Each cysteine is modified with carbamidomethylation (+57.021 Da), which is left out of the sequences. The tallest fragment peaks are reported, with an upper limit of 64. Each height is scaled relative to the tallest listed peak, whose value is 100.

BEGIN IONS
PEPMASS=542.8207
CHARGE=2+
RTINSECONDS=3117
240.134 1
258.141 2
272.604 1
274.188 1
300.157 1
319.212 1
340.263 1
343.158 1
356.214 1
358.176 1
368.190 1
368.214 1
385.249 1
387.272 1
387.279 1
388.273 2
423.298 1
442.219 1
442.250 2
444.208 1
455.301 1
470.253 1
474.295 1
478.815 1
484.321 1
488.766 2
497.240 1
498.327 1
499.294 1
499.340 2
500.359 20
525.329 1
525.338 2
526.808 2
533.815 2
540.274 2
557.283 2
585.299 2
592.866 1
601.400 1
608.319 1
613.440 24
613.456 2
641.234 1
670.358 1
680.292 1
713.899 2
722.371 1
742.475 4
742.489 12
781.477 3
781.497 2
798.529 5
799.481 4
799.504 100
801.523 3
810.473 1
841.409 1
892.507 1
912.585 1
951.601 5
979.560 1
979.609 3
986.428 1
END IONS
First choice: N(+0.98)GIGQ(+0.98)LLLVR [confident, 98%]
PTMs: deamidation on N1 and deamidation on Q5; Elemental formula: C48H85N13O15; Calculated monoisotopic mass: 1083.6288 Da; Protein: RHS repeat-associated core domain-containing protein (D1632_15395, A0A3M7L9P9); Position in protein: 209-218; Protein's organism: Chryseobacterium nematophagum; Precursor neutral mass: 1083.627 Da
Assignments: a3 (258.141), y2 (274.188), IGQ(+0.98) internal (300.157), b4 (343.158), y3 (387.272), y4 (500.359), parent-H2O++ (533.815), b6 (585.299), y5 (613.440), y6 (742.475), y7 (799.504), b9-H2O (892.507), y8 (912.585)

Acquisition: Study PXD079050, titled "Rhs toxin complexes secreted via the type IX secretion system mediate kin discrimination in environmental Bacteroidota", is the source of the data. The sample material stems from Chryseobacterium nematophagum. Conditions of this sample: material: culture supernatant (secreted proteins); genotype: wild type; time: overnight culture; extract: TCA precipitation. enzyme=trypsin. The instrument in this experiment was timsTOF HT.